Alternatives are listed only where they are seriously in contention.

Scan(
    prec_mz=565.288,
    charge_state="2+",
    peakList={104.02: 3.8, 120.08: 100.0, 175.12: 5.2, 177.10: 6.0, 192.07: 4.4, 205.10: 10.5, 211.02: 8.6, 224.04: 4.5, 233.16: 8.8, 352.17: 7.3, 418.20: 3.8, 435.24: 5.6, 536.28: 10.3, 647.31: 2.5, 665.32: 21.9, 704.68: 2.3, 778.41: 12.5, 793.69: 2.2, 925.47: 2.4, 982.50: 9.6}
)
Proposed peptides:
  FGFIETPYR (confidence 0.99)
Formula: C55H76N12O14 | Bonds covered: 7 of 8
Matched peaks: 120.08 [Imm-F], 665.32 [y5], 778.41 [y6], 205.10 [b2], 536.28 [y4], 982.50 [y8], 352.17 [b3], 177.10 [a2], 435.24 [y3], 175.12 [y1], 418.20 [y3-NH3], 647.31 [y5-H2O], 925.47 [y7]

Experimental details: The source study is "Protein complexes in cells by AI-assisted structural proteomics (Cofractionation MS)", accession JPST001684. Origin (species): Bacillus subtilis subsp. subtilis str. 168. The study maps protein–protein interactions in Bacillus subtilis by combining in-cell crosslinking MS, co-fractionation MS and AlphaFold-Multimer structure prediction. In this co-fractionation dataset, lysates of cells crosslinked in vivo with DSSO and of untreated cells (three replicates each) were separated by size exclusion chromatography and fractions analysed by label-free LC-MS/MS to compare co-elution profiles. enzyme=trypsin. Acquired on Q Exactive.